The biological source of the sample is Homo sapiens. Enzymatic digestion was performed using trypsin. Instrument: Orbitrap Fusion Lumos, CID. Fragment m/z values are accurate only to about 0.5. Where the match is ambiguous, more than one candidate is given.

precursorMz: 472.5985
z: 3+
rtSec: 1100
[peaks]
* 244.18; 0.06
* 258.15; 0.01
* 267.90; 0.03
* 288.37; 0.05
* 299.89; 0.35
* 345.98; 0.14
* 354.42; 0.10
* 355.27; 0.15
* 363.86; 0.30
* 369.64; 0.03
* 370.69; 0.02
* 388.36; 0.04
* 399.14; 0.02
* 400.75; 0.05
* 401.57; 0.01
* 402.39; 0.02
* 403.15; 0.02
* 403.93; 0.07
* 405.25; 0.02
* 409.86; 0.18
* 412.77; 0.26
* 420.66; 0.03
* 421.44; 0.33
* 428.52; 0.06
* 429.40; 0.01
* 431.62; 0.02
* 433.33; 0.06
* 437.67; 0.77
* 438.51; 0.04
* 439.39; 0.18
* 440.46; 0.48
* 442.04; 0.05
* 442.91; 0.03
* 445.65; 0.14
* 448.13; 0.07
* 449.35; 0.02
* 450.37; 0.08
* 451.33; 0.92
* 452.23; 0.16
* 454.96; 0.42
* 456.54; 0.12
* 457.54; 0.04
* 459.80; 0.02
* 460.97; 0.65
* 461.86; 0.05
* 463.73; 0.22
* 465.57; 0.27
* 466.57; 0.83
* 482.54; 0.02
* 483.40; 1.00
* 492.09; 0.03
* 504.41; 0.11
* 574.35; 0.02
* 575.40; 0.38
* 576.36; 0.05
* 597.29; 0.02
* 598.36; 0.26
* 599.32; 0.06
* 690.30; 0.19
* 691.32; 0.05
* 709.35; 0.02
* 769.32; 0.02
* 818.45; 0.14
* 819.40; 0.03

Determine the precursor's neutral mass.
The m/z less the proton mass (1.00728), all multiplied by 3, is 1414.774 Da.

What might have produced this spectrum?
[TMTpro]-QAADQM[Oxidation]K[TMTpro]
Reliability: very strong

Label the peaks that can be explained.
b6++ 483.40, y1+ 451.33, prec-H2O+++ 466.57, b3+ 575.40, y2++ 299.89, y4++ 421.44, y3++ 363.86, y2+ 598.36, b4+ 690.30, b5++ 409.86, y1+ iso1 452.23, b4++ 345.98, b5+ 818.45, b2+ 504.41, y2+ iso1 599.32, b4+ iso1 691.32, b3+ iso1 576.36, b5-H2O++ 400.75, b5+ iso1 819.40

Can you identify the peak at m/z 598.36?
What appears at m/z 598.36 is y2+, namely the last 2 residues (MK), charge 1+.

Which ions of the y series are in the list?
y1, y2, y3 and y4.

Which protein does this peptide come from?
Radixin (RDX, P35241), residues 406 to 412.

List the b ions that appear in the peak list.
b2, b3, b4, b5 and b6.